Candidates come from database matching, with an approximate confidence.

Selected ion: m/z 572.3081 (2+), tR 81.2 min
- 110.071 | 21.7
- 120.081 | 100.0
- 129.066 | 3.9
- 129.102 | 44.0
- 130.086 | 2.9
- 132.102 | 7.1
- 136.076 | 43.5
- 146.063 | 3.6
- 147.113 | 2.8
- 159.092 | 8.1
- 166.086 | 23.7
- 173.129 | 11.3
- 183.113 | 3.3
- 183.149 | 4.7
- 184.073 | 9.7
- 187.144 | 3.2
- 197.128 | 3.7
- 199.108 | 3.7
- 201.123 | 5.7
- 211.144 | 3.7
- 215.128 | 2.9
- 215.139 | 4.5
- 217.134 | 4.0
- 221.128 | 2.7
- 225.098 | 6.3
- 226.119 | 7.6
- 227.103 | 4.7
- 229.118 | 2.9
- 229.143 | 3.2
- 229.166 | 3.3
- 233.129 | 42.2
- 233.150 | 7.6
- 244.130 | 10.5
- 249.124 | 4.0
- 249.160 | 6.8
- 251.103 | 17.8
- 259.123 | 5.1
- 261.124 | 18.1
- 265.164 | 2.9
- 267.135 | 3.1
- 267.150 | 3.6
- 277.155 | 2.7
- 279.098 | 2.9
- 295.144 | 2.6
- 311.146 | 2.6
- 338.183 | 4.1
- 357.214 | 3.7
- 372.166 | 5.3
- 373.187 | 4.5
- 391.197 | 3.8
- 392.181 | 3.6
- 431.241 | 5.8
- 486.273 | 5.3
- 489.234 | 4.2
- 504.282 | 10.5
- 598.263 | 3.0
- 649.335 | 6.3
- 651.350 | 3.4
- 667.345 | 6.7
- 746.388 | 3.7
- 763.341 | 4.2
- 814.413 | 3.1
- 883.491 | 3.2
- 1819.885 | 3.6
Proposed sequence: KDFLYFLTP
Match probability: 80%
Runners-up: PYLDKFFTL 15%
Matched peaks for the first candidate: [(120.081, "immonium F"), (136.076, "immonium Y"), (244.130, "b2"), (504.282, "b4"), (226.119, "b2-H2O"), (667.345, "b5"), (649.335, "b5-H2O"), (486.273, "b4-H2O"), (227.103, "b2-NH3"), (373.187, "b3-H2O"), (391.197, "b3"), (199.108, "y2-H2O"), (814.413, "b6")]

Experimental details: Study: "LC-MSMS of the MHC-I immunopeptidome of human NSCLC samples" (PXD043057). Origin (species): Homo sapiens. Recorded for this sample: material: lung tumor tissue; clinical group: non-small cell lung carcinoma; extract: MHC class I immunoprecipitation (W6/32), eluted peptides. The analysis was done without digesting the sample with a protease. MS used: orbitrap.